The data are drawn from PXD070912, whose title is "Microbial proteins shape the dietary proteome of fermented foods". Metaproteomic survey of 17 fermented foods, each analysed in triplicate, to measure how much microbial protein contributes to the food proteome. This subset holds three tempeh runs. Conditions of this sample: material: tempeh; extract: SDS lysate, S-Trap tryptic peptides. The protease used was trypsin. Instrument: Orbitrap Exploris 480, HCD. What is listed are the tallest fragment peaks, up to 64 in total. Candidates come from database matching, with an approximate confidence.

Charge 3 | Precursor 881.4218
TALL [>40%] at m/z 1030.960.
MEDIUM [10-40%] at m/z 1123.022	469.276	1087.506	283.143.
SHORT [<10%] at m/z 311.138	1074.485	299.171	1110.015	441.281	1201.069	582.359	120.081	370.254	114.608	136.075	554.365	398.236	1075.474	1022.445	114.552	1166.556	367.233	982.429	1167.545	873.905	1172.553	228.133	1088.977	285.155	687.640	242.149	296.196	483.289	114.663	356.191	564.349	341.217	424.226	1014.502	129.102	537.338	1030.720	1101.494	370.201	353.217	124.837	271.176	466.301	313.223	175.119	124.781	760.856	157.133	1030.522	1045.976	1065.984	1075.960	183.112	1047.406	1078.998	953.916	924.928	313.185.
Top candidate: GALGVAIPGC(cam)PETFEEPQEQSNRR
ID confidence: highly likely
Molecular formula: C111H176N34O39S | Intensity explained: 65% | Cleavages seen: 11 of 23 | Neutral mass: 2641.244 Da | Residues the ladder does not order: G1-L3, P11-E12, T13-E16, P17-R23
Peak labels: 120.08 (immonium F) | 175.12 (y1) | 228.13 (GVA internal) | 242.15 (b3) | 271.18 (a4) | 299.17 (b4) | 341.22 (ALGV internal) | 398.24 (b5) | 441.28 (a6) | 469.28 (b6) | 554.37 (a7) | 564.35 (b7-H2O) | 582.36 (b7) | 760.86 (y12++) | 873.91 (y14++) | 953.92 (y15++) | 982.43 (y16++) | 1014.50 (y8) | 1022.45 (y17-NH3++) | 1030.96 (y17++) | 1087.51 (y18++) | 1123.02 (y19++) | 1172.55 (y20++) | 1201.07 (y21++)